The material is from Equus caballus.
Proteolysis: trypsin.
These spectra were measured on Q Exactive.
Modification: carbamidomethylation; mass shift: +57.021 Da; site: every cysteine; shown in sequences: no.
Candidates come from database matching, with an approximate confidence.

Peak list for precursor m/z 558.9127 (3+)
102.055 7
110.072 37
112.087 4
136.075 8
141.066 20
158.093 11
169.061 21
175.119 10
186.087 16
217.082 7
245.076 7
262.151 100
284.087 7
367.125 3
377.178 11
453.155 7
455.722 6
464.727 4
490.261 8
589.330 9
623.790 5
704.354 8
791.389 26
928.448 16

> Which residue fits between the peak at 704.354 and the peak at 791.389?
The observed gap, 87.035, agrees with the residue mass of serine (S), 87.032.

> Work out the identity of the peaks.
175.12 (y1 +R), 262.15 (y2 +S), 377.18 (y3 +D), 490.26 (y4 +I), 589.33 (y5 +V), 704.35 (y6 +D), 791.39 (y7 +S), 928.45 (y8 +H), 464.73 (y8^2), 186.09 (b2 +AN), 455.72 (y8-H2O^2), 169.06 (b2-NH3), 284.09 (b3-NH3), 158.09 (a2), 217.08 (internal-SE), 245.08 (internal-DE), 102.06 (immonium E), 110.07 (immonium H), 112.09 (immonium R-NH3)

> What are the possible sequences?
ANDETSEHSDVIDSR
Chance of being right: 0.99

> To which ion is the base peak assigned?
The peak at m/z 262.151 is assigned to y2, which represents the last 2 residues (SR), charge 1+.

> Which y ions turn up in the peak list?
y1, y2, y3, y4, y5, y6, y7 and y8.

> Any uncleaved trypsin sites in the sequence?
It has none.